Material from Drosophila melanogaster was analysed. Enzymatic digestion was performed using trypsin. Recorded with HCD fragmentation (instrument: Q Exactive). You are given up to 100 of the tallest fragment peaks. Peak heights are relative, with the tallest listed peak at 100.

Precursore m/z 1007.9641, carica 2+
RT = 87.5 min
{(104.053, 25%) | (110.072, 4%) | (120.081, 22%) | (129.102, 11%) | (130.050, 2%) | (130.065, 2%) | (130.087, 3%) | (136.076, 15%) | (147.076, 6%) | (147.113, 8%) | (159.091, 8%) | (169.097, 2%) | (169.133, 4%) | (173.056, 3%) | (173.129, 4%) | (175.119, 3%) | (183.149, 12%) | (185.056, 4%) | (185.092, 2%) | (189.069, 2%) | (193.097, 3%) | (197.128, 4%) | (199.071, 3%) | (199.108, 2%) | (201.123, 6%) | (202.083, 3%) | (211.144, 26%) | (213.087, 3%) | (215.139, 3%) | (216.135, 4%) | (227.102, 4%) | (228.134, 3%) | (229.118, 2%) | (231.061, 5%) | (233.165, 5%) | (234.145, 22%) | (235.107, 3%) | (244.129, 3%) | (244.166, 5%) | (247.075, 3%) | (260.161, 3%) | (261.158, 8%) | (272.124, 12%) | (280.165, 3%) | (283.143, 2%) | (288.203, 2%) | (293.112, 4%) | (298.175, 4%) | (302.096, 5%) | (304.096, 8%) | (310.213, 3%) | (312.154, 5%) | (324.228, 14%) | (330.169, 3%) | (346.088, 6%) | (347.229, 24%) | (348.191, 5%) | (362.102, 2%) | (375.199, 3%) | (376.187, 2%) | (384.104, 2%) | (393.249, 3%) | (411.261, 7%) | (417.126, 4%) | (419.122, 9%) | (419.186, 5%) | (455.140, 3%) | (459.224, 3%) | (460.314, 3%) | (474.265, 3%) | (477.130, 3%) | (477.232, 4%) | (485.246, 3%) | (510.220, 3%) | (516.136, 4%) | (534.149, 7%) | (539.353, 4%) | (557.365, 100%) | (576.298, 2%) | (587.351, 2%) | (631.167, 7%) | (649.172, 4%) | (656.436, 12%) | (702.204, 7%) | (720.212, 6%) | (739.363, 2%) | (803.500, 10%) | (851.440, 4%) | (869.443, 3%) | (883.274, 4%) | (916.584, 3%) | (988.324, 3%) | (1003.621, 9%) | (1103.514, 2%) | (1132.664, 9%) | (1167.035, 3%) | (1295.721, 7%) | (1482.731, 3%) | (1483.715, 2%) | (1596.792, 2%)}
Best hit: DGMDDDAYESIFVPIISK
P(correct): 0.90
Next best: nothing close
PTMs: none
Molecular formula: C89H135N19O32S
Error: -5.2 ppm
Neutral mass: 2013.914 Da
Stretches of unproven order: D1-G2
Labelled peaks: 104.053 -> M immonium; 120.081 -> F immonium; 129.102 -> y1-H2O; 130.087 -> y1-NH3; 136.076 -> Y immonium; 147.113 -> y1; 169.133 -> int VP-CO; 173.056 -> b2; 173.129 -> int SI-CO; 183.149 -> int PI-CO; 189.069 -> int GM; 197.128 -> int VP; 201.123 -> int SI; 211.144 -> int PI; 216.135 -> y2-H2O; 231.061 -> int DD; 233.165 -> int IF-CO; 234.145 -> y2; 235.107 -> int AY; 247.075 -> int MD; 261.158 -> int IF; 293.112 -> int YE; 302.096 -> int DDA; 304.096 -> b3; 310.213 -> int VPI; 324.228 -> int PII; 346.088 -> int DDD; 347.229 -> y3; 348.191 -> int SIF; 362.102 -> int MDD; 411.261 -> int PIIS; 417.126 -> int DDDA; 419.122 -> b4; 460.314 -> y4; 477.130 -> int MDDD; 477.232 -> int ESIF; 516.136 -> b5-H2O; 534.149 -> b5; 539.353 -> y5-H2O; 557.365 -> y5; 631.167 -> b6-H2O; 649.172 -> b6; 656.436 -> y6; 702.204 -> b7-H2O; 720.212 -> b7; 803.500 -> y7; 883.274 -> b8; 916.584 -> y8; 1003.621 -> y9; 1132.664 -> y10; 1295.721 -> y11; 1596.792 -> y14